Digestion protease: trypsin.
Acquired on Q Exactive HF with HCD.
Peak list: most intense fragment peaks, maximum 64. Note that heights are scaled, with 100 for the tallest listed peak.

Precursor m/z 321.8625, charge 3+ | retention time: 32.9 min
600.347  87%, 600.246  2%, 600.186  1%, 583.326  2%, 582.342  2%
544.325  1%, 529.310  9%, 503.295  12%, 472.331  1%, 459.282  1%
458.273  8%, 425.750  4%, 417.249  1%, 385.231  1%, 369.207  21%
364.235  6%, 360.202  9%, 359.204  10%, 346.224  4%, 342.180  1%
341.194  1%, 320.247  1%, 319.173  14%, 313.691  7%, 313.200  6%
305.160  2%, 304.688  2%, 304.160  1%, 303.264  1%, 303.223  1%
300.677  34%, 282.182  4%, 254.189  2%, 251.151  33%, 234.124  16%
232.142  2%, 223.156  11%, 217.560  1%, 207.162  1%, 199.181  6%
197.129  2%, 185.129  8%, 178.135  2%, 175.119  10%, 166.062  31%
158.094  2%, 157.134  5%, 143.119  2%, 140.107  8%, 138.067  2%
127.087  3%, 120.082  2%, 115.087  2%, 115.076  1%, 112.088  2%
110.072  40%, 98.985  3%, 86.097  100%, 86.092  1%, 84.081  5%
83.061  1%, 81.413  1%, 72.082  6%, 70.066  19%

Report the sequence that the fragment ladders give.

Precursor record: m/z 321.8625 | charge 3+ | neutral mass 962.566 Da.

The y series goes from the C-terminus, and its starting value is water plus a proton (19.018):
y1 175.119: +156.101 = R
y2 232.142: +57.023 = G
y3 319.173: +87.031 = S
y ion 503.295: +184.122 = possibly A + L/I (order not shown)
y ion 600.347: +97.052 = P
Final y -> MH+: 363.23 = an unassigned stretch

Reading, N- to C-terminus: [363.23 Da]P[184.122 Da]SGR (unresolved stretches are given as masses).

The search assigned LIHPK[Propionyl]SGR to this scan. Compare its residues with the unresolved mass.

363.23 Da is LIH, whose residues add up to 363.227.
184.122 Da is K[Propionyl], whose residues add up to 184.121.
The whole peptide comes to 962.566 Da, against 962.566 measured.

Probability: 0.90
Labelled peaks: {"immonium P": 70.066, "immonium L/I": 86.097, "immonium H": 110.072, "immonium R-NH3": 112.088, "y1-NH3": 158.094, "y1": 175.119, "a2": 199.181, "internal IH-CO": 223.156, "y2": 232.142, "internal IH": 251.151, "internal PK[Propionyl]-CO": 254.189, "internal PK[Propionyl]": 282.182, "y5²⁺": 300.677, "y3": 319.173, "b3-H2O": 346.224, "y6-H2O²⁺": 360.202, "b3": 364.235, "y6²⁺": 369.207, "y7²⁺": 425.750, "y4": 503.295, "y5-H2O": 582.342, "y5-NH3": 583.326, "y5": 600.347}